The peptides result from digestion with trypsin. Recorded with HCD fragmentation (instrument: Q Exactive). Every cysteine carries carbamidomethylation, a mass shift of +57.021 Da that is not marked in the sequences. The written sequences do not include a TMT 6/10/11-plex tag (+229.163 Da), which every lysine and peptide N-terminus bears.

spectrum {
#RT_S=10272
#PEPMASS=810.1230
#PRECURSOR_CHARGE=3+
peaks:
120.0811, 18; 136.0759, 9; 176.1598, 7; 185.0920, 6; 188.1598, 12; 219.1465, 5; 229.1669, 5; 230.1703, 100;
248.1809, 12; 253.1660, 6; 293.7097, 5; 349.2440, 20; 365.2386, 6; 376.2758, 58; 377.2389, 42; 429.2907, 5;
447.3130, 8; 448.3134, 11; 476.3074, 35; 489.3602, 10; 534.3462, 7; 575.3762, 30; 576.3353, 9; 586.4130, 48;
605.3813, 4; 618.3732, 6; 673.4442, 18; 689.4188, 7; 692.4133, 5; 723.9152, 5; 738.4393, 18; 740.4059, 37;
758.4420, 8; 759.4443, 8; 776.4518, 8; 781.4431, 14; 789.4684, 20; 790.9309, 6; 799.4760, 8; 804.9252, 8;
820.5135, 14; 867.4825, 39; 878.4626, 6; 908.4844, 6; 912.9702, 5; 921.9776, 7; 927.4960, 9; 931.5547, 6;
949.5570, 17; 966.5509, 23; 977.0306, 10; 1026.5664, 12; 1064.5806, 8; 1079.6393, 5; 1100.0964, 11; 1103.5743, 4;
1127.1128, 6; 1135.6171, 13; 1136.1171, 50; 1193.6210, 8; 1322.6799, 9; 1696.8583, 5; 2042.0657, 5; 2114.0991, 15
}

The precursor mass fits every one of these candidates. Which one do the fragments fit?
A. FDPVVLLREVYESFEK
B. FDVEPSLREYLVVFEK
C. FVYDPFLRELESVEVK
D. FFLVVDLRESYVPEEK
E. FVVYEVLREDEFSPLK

Answer: E (FVVYEVLREDEFSPLK).

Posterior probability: 0.99
Ion assignments:
| m/z | ion |
|---|---|
| 376.2758 | y1 |
| 489.3602 | y2 |
| 586.4130 | y3 |
| 293.7097 | y3(2+) |
| 673.4442 | y4 |
| 820.5135 | y5 |
| 949.5570 | y6 |
| 1064.5806 | y7 |
| 1193.6210 | y8 |
| 781.4431 | y11(2+) |
| 927.4960 | y13(2+) |
| 977.0306 | y14(2+) |
| 1026.5664 | y15(2+) |
| 377.2389 | b1 |
| 476.3074 | b2 |
| 575.3762 | b3 |
| 738.4393 | b4 |
| 867.4825 | b5 |
| 966.5509 | b6 |
| 1079.6393 | b7 |
| 618.3732 | b8(2+) |
| 740.4059 | b10(2+) |
| 804.9252 | b11(2+) |
| 878.4626 | b12(2+) |
| 921.9776 | b13(2+) |
| 912.9702 | b13-H2O(2+) |
| 349.2440 | a1 |
| 448.3134 | a2 |
| 185.0920 | internal-SP |
| 120.0811 | imm. F |
| 136.0759 | imm. Y |
| 230.1703 | intact tag |